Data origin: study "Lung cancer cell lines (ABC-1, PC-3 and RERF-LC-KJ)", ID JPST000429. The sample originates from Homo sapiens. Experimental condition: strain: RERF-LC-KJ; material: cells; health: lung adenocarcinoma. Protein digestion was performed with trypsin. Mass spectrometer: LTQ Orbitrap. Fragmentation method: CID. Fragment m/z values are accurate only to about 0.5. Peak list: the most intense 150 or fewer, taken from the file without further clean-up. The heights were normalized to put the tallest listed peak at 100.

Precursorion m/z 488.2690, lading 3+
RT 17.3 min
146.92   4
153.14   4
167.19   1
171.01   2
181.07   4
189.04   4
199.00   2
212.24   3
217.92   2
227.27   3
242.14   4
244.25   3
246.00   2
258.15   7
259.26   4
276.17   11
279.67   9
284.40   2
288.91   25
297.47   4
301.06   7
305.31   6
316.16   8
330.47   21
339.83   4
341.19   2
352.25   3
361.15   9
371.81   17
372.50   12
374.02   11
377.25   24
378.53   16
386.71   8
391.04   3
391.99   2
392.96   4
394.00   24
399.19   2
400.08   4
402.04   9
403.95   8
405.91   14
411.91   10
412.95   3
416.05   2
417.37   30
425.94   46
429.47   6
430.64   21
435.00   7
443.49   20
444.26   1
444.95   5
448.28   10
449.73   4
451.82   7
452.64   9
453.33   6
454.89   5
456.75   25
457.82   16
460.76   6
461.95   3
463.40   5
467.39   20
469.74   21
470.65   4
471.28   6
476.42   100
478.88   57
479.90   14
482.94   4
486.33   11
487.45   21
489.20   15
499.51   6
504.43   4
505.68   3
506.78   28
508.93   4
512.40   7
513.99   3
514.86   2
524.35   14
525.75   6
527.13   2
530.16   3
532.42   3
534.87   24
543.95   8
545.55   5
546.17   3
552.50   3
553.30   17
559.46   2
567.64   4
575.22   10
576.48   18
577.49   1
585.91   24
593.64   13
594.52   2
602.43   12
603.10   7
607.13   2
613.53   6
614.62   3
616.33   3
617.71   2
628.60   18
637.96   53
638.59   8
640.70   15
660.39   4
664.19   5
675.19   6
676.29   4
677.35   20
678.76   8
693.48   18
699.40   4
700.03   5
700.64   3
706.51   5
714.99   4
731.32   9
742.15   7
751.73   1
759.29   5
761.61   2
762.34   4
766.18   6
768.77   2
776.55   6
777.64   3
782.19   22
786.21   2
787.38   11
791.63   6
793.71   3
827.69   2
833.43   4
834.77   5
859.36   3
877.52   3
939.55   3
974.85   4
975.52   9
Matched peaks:
276.17 → y2
377.25 → y3
448.28 → y4
576.48 → y5
288.91 → y5^2
677.35 → y6
877.52 → y8
602.43 → y11^2
637.96 → y12^2
425.94 → y12^3
361.15 → b4
394.00 → b8^2
543.95 → b11^2
478.88 → y9-H2O^2
577.49 → y5+i
Call: STATKPTVTQATTR
Match probability: 99%
Modified residues: none
Theoretical neutral mass: 1461.7787 Da
Share of listed intensity explained: 23%
Cleavages seen: 9 of 13
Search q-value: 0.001
Species: Homo sapiens
Neutral mass: 1461.785 Da
Residues whose order the peaks leave open: S1-T2, K5-P6, T7-V8, T13-R14